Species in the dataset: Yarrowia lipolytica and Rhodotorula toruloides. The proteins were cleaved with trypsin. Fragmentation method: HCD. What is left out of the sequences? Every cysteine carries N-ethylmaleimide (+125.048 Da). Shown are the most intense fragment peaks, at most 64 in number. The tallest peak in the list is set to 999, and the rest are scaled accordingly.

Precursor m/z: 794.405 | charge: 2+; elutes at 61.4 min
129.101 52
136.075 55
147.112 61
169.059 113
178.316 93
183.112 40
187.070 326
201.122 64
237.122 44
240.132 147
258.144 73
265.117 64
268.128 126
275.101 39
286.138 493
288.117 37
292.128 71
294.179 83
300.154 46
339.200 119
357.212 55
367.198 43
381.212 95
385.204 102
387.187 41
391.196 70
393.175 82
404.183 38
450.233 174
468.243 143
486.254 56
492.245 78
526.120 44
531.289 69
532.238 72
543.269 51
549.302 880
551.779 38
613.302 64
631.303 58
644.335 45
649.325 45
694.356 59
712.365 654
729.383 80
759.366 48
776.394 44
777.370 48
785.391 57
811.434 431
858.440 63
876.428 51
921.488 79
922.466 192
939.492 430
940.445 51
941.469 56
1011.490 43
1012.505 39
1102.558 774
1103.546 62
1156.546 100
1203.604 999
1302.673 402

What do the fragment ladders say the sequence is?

The neutral mass is 1586.795 Da for the 2+ precursor at m/z 794.405.

y ions, from the C-terminus, starting at water plus a proton (19.018):
y1 147.112: +128.094 = K
y2 294.179: +147.067 = F
y3 381.212: +87.033 = S
y5 549.302: +168.090 = a gap that may be A + P (this step gives no order)
y6 712.365: +163.063 = Y
y7 811.434: +99.069 = V
y8 939.492: +128.058 = Q
y9 1102.558: +163.066 = Y
y10 1203.604: +101.046 = T
y11 1302.673: +99.069 = V
Going from the last y ion to the whole peptide (MH+): 285.13 = a gap that may be E + R, or V + W (this step gives no order)

b ladder, read from the N-terminal end, beginning with a proton (1.007):
b? 187.070: +186.063 = a gap that may be W, or A + D, or E + G (this step gives no order)
b? 286.138: +99.068 = V
b? 385.204: +99.066 = V
b? 486.254: +101.050 = T
b? 649.325: +163.071 = Y
b? 777.370: +128.045 = Q

Partial sequence: {186.063}VVTYQVY{168.090}SFK.

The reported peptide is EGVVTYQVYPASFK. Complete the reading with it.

EG accounts for the 186.063 gap (calc. 186.064).
PA accounts for the 168.090 gap (calc. 168.090).
Peptide mass: 1586.798 Da (calculated).

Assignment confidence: 0.99
Ion assignments: y1 at 147.112, y2 at 294.179, y3 at 381.212, y5 at 549.302, y6 at 712.365, y7 at 811.434, y8 at 939.492, y9 at 1102.558, y9^2 at 551.779, y10 at 1203.604, y11 at 1302.673, b2 at 187.070, b3 at 286.138, b4 at 385.204, b5 at 486.254, b6 at 649.325, b7 at 777.370, y1-18 at 129.101, y5-18 at 531.289, y6-18 at 694.356, y8-18 at 921.488, y8-17 at 922.466, y9-17^2 at 543.269, b2-18 at 169.059, b3-18 at 268.128, b4-18 at 367.198, b5-18 at 468.243, b6-18 at 631.303, b7-18 at 759.366, b8-18 at 858.440, a3 at 258.144, a4 at 357.212, precursor-18^2 at 785.391, int. VT-18 at 183.112, int. VT at 201.122, int. TY-28 at 237.122, int. TY at 265.117, int. YQ at 292.128, int. YQV at 391.196, int. TYQ at 393.175, int. VTYQ at 492.245, imm. Y at 136.075